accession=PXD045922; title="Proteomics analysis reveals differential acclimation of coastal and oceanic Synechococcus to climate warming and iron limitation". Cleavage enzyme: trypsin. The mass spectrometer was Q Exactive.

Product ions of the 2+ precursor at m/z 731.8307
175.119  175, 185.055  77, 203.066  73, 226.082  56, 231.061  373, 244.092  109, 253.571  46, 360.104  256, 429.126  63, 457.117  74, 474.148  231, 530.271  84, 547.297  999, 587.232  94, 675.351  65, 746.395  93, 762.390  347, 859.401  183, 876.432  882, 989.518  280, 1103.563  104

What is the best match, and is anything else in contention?
DDENINSQPFQR (firm, 99%)

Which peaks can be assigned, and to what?
y1 (175.119); a2 (203.066); int(EN-18) (226.082); b2 (231.061); int(EN) (244.092); b3 (360.104); b4-17 (457.117); b4 (474.148); y4-17 (530.271); y4 (547.297); b5 (587.232); y5 (675.351); y6 (762.390); y7-17 (859.401); y7 (876.432); y8 (989.518); y9 (1103.563)

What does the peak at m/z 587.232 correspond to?
That peak, m/z 587.232, is b5: the first 5 residues (DDENI), charge 1+.

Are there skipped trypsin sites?
Missed cleavages: none.